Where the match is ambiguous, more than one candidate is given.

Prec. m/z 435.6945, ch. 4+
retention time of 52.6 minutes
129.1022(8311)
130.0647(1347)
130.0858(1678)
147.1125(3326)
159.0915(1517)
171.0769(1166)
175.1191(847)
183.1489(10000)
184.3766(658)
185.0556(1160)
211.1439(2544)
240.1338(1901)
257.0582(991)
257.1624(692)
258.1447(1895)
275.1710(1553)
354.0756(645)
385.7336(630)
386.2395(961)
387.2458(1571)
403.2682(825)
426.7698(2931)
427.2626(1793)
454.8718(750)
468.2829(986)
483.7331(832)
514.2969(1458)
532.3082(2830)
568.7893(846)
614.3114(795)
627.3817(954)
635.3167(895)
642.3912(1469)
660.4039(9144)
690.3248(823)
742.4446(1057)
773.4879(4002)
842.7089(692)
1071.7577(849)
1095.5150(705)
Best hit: NDMNEGLHGHSSWQK, good
Molecular formula: C72H106N24O25S
Calculated monoisotopic mass: 1738.7482 Da
Precursor error: +0.4 ppm
Intensity explained: 29%
Neutral mass: 1738.749 Da
Fragment annotation: 129.10: y1-H2O, 147.11: y1, 258.14: y2-NH3, 130.09: y1-NH3, 275.17: y2, 159.09: imm(W), 635.32: y5, 568.79: y10++, 483.73: y8++, 690.32: y12++, 257.16: y2-H2O

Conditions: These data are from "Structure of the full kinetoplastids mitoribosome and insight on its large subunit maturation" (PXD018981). Species listed for the study: Leishmania tarentolae and Trypanosoma cruzi cruzi. The digestion used trypsin. The mass spectrometer used for acquisition was Q Exactive.